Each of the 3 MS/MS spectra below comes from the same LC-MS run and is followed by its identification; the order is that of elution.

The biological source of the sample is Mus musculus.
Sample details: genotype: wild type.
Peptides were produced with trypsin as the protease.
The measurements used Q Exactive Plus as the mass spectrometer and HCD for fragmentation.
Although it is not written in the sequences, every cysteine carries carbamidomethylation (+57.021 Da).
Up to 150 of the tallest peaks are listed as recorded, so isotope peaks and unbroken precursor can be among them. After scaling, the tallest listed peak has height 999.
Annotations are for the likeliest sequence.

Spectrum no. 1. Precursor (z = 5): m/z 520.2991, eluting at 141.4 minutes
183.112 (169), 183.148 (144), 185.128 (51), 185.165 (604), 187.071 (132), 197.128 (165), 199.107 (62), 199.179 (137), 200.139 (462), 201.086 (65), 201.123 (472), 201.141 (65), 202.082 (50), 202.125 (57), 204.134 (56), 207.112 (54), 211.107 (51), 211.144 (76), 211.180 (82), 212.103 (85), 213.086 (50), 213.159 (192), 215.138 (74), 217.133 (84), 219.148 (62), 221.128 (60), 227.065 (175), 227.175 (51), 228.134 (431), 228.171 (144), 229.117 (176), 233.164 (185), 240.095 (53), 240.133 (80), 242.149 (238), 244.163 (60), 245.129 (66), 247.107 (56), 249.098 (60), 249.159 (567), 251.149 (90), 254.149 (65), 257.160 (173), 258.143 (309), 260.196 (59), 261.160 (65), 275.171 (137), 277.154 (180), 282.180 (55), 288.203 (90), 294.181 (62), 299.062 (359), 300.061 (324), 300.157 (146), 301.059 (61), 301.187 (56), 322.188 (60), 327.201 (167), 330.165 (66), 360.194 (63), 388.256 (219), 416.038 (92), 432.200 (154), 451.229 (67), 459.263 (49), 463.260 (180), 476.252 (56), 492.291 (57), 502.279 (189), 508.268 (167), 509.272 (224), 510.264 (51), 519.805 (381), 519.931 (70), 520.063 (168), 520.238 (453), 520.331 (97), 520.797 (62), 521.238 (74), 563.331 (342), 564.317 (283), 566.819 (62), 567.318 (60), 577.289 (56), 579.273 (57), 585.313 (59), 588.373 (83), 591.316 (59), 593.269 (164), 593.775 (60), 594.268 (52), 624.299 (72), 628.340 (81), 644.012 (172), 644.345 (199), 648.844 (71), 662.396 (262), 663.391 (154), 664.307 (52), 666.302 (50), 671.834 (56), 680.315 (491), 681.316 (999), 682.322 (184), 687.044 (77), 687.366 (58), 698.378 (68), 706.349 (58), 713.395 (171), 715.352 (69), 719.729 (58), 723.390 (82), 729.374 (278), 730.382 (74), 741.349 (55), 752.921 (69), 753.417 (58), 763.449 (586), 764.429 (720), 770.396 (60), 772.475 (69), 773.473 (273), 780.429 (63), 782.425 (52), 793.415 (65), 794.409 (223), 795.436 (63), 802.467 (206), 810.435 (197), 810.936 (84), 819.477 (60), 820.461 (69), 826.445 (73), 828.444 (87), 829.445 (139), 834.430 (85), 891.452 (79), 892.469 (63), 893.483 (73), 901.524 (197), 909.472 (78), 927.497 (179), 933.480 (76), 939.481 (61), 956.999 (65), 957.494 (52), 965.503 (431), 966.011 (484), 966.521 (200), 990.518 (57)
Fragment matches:
185.165: a2
213.159: b2
257.160: y2-18
258.143: y2-17
275.171: y2
327.201: b3
388.256: y3
492.291: b13(3+)
588.373: y5
644.012: y16(3+)
644.345: y16(3+) iso1
713.395: y11(2+)
719.729: y18(3+)
795.436: y20(3+)
802.467: b14(2+)
810.435: y13(2+)
810.936: y13(2+) iso1
956.999: y16-17(2+)
957.494: y16-17(2+) iso1
965.503: y16(2+)
966.011: y16(2+) iso1
966.521: y16(2+) iso2
Assignment: VLNIVKPNVGHFRELYESILQK at M+1
Conf.: strong, 85%
Other contenders: none
Precursor neutral mass: 2596.459 Da (M+1 peak)

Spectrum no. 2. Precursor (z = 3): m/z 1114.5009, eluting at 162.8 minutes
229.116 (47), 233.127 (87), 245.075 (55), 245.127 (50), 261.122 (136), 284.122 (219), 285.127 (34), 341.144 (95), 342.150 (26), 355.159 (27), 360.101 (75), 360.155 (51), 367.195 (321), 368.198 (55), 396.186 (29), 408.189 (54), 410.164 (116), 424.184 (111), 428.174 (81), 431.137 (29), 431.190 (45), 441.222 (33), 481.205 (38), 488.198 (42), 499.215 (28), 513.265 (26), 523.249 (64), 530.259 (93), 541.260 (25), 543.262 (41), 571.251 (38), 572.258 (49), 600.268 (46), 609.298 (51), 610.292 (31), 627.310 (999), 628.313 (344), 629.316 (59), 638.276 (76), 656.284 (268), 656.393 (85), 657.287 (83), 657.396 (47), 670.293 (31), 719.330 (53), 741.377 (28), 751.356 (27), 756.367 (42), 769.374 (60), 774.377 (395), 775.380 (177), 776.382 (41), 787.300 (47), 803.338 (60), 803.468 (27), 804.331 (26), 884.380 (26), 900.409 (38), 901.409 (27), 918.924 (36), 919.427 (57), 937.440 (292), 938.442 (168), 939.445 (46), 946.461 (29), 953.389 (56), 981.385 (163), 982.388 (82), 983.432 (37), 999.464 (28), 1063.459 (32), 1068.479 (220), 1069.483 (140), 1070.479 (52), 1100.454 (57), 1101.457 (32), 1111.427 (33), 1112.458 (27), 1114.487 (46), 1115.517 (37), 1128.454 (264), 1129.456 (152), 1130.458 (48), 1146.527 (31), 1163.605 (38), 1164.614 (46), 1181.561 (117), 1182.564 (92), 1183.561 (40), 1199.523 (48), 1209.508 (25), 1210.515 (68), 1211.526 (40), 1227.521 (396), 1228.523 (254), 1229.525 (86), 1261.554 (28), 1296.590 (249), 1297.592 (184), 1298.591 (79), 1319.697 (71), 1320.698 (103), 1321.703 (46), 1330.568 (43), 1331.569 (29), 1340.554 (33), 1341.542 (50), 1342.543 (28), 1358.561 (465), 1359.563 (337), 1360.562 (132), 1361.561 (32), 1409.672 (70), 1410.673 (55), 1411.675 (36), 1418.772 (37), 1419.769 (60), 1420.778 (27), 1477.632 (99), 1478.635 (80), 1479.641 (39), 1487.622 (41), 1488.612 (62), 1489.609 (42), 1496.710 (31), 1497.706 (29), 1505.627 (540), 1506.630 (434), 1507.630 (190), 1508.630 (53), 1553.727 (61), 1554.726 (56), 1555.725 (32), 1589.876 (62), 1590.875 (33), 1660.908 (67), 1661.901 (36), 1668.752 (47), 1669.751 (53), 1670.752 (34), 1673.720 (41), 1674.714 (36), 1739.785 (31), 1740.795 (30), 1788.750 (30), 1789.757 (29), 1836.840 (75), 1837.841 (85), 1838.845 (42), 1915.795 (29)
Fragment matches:
229.116: internal-ID
233.127: internal-PY-28
245.075: b2
245.127: internal-FP
261.122: internal-PY
284.122: internal-PAN[Deamidated]
285.127: internal-PAN[Deamidated] iso1
341.144: internal-PAN[Deamidated]G
342.150: internal-PAN[Deamidated]G iso1
360.101: b3
360.155: internal-DLM
367.195: y3
368.198: y3 iso1
408.189: internal-YFP
424.184: internal-PYY
428.174: internal-PAN[Deamidated]GS
431.137: b4
431.190: internal-FPAN[Deamidated]
441.222: internal-GHFV
481.205: internal-PYYG
530.259: y4
541.260: internal-PAN[Deamidated]GSI
571.251: internal-YFPY
627.310: y5
628.313: y5 iso1
629.316: y5 iso2
774.377: y6
775.380: y6 iso1
776.382: y6 iso2
787.300: b7
918.924: y16(2+)
919.427: y16(2+) iso1
937.440: y7
938.442: y7 iso1
939.445: y7 iso2
953.389: a9
981.385: b9
982.388: b9 iso1
1068.479: y8
1069.483: y8 iso1
1070.479: y8 iso2
1100.454: a10
1101.457: a10 iso1
1111.427: b10-17
1114.487: precursor(3+)
1128.454: b10
1129.456: b10 iso1
1130.458: b10 iso2
1181.561: y9
1182.564: y9 iso1
1183.561: y9 iso2
1199.523: a11
1209.508: b11-18
1227.521: b11
1228.523: b11 iso1
1229.525: b11 iso2
1296.590: y10
1297.592: y10 iso1
1298.591: y10 iso2
1330.568: a12
1331.569: a12 iso1
1340.554: b12-18
1341.542: b12-17
1342.543: b12-17 iso1
1358.561: b12
1359.563: b12 iso1
1360.562: b12 iso2
1361.561: b12 iso3
1409.672: y11
1410.673: y11 iso1
1411.675: y11 iso2
1477.632: a13
1478.635: a13 iso1
1479.641: a13 iso2
1487.622: b13-18
1488.612: b13-17
1489.609: b13-17 iso1
1496.710: y12
1497.706: y12 iso1
1505.627: b13
1506.630: b13 iso1
1507.630: b13 iso2
1508.630: b13 iso3
1553.727: y13
1554.726: y13 iso1
1555.725: y13 iso2
1668.752: y14
1669.751: y14 iso1
1670.752: y14 iso2
1673.720: b15
1674.714: b15 iso1
1739.785: y15
1740.795: y15 iso1
1788.750: b16
1789.757: b16 iso1
1836.840: y16
1837.841: y16 iso1
1838.845: y16 iso2
Assignment: DEDAENLGHFVMFPAN[Deamidated]GSIDLMYFPYYGK
Conf.: very strong, 99%
Other contenders: none
Precursor neutral mass: 3340.481 Da

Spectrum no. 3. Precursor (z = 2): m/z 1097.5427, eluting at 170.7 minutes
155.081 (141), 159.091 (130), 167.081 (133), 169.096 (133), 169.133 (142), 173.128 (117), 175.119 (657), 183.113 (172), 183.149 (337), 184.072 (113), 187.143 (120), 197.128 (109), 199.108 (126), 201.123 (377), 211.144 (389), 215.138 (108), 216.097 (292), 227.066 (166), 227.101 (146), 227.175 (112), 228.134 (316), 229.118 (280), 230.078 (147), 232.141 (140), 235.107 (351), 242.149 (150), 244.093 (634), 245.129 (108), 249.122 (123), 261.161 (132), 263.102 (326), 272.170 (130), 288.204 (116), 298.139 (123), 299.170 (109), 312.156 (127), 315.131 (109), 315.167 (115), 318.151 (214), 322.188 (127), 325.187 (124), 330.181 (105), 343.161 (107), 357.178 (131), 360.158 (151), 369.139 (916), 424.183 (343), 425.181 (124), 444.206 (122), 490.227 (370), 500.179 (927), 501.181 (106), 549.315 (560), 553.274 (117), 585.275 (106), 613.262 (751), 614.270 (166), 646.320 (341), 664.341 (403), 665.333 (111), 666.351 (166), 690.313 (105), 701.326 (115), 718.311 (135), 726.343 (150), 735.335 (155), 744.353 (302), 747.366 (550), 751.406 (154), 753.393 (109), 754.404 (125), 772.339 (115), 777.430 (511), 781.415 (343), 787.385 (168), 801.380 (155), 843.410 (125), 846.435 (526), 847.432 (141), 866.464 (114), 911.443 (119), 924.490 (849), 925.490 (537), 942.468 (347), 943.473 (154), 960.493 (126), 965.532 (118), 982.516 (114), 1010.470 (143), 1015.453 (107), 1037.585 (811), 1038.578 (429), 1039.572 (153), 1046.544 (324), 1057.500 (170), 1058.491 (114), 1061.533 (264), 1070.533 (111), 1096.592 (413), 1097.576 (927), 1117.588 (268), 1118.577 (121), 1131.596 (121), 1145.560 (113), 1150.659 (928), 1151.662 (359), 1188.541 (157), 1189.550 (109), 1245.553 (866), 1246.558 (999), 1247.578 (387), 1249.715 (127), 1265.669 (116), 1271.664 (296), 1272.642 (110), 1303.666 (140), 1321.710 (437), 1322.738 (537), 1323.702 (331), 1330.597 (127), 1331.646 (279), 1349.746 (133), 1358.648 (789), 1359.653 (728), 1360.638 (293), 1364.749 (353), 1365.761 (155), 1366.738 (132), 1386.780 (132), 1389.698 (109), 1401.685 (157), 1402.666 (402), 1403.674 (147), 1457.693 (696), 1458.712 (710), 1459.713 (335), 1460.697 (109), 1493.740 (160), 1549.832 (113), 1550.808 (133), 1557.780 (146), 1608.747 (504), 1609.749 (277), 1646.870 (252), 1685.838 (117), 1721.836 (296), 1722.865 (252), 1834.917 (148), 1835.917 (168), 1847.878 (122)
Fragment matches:
175.119: y1
232.141: y2
360.158: b3
490.227: y4
646.320: y6
747.366: y7
846.435: y8
847.432: y8 iso1
1046.544: y10
1117.588: y11
1493.740: y14
1608.747: y15
1609.749: y15 iso1
1721.836: y16
1834.917: y17
1835.917: y17 iso1
Assignment: DMILLDDNFASIVTGVEEGR
Conf.: strong, 90%
Other contenders: none
Precursor neutral mass: 2193.071 Da